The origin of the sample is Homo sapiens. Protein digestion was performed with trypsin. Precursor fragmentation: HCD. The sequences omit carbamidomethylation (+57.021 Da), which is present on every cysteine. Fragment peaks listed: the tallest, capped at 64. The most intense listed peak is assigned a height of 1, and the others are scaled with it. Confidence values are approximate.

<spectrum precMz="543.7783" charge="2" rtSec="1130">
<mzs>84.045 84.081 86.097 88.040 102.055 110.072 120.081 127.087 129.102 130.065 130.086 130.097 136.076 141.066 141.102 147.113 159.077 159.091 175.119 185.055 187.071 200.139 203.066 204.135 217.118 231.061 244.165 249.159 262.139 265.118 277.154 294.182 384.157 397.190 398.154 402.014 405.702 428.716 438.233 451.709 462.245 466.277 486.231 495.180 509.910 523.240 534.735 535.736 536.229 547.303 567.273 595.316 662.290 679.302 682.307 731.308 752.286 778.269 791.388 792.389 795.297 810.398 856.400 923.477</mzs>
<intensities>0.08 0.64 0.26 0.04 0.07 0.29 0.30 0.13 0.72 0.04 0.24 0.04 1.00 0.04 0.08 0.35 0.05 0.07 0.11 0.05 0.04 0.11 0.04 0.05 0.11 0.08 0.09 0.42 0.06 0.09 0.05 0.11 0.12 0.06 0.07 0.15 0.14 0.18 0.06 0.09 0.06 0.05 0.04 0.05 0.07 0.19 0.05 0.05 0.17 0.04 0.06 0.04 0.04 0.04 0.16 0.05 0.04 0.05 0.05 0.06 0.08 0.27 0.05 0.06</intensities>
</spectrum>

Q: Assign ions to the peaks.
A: y1 +K at 147.113, y2 +F at 294.182, y4 +SG at 438.233, y5 +E at 567.273, y6 +D at 682.307, y7 +K at 810.398, y7(2+) at 405.702, y8 +L at 923.477, y8(2+) at 462.245, b2 +YL at 277.154, b7(2+) at 397.190, y1-H2O at 129.102, y1-NH3 at 130.086, y7-H2O at 792.389, a2 at 249.159, imm(E-H2O) at 84.045, imm(K-NH3) at 84.081, imm(L/I) at 86.097, imm(D) at 88.040, imm(E) at 102.055, imm(F) at 120.081, imm(Y) at 136.076

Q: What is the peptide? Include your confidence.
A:
- YLKDESGFK (confidence 99%)

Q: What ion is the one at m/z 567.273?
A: m/z 567.273 is assigned as y5, that is, the last 5 residues (ESGFK), charge 1+.

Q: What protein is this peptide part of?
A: Cell division cycle protein 16 homolog (CDC16, Q13042), residues 107 to 115.